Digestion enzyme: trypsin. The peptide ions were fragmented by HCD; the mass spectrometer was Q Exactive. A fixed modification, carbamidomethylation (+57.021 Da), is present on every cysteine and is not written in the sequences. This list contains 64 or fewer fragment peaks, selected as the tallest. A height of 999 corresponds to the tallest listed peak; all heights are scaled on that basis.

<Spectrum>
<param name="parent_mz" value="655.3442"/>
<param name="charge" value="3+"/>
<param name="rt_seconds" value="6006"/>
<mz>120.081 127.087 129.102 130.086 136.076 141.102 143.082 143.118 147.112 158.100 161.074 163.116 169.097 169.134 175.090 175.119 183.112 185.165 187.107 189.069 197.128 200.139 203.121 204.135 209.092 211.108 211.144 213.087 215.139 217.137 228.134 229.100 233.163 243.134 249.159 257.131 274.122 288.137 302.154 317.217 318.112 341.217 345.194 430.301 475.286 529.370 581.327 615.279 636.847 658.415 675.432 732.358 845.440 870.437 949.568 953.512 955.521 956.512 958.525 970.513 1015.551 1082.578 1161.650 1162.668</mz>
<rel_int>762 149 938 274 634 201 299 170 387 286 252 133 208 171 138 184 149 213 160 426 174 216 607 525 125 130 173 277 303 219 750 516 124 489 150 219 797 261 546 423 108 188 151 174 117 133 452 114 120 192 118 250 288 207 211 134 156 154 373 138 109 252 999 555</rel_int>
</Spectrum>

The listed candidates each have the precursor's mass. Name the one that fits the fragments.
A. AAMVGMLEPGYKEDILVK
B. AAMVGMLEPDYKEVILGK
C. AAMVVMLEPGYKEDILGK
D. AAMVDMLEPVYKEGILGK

B = AAMVGMLEPDYKEVILGK.

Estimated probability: 0.99
Fragment ions:
129.102,y1-H2O
130.086,y1-NH3
136.076,immonium Y
143.082,b2
147.112,y1
187.107,y2-NH3
204.135,y2
274.122,b3
288.137,int MVG
302.154,int AMV
317.217,y3
430.301,y4
475.286,y8 2+
529.370,y5
581.327,y10 2+
636.847,y11-H2O 2+
658.415,y6
732.358,int PDYKEV
949.568,y8
1161.650,y10